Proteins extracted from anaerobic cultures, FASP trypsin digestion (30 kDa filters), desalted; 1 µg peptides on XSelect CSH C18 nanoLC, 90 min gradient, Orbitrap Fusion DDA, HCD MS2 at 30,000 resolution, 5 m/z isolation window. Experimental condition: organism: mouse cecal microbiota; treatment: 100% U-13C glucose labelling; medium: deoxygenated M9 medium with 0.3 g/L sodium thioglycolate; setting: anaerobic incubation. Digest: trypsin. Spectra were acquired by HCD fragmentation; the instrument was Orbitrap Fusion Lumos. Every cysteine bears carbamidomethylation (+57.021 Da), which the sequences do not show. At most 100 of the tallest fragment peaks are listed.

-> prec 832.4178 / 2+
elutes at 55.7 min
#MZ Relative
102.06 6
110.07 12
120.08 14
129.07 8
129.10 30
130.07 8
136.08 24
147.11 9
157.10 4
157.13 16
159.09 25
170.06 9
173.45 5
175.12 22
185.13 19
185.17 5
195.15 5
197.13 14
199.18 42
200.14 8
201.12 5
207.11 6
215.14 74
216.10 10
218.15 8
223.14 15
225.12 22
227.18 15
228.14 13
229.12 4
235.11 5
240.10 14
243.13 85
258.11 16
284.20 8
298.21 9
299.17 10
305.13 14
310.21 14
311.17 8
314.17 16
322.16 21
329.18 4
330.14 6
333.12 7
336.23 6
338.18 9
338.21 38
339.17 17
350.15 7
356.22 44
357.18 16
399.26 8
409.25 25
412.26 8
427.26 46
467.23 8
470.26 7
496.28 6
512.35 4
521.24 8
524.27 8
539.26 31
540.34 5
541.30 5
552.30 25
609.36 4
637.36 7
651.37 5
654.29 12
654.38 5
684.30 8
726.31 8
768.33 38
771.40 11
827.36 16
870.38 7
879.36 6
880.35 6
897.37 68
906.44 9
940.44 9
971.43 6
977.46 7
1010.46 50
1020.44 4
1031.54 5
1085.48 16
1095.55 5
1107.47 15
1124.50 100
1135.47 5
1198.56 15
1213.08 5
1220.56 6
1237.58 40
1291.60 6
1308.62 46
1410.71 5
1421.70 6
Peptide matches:
* ELIALNLENDSNYR, confident
Mods: none
Chemical formula: C71H114N20O26
Monoisotopic mass: 1662.8213 Da
Mass error: -0.2 ppm
Bond coverage: 11 of 13
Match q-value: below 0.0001
Precursor neutral mass: 1662.821 Da
Fragment matches:
175.12 → y1
338.18 → y2
539.26 → y4
654.29 → y5
768.33 → y6
897.37 → y7
1010.46 → y8
1124.50 → y9
1237.58 → y10
1308.62 → y11
1421.70 → y12
243.13 → b2
356.22 → b3
427.26 → b4
540.34 → b5
654.38 → b6
879.36 → y7-H2O
880.35 → y7-NH3
1107.47 → y9-NH3
1220.56 → y10-NH3
1291.60 → y11-NH3
225.12 → b2-H2O
338.21 → b3-H2O
409.25 → b4-H2O
637.36 → b6-NH3
102.06 → a1
215.14 → a2
399.26 → a4
512.35 → a5
157.13 → int IA-CO
185.13 → int IA
199.18 → int LI-CO
200.14 → int LN-CO
227.18 → int LI
228.14 → int LN
298.21 → int LIA
299.17 → int ALN
339.17 → int NLE-H2O
357.18 → int NLE
412.26 → int IALN
470.26 → int LNLE
136.08 → imm. Y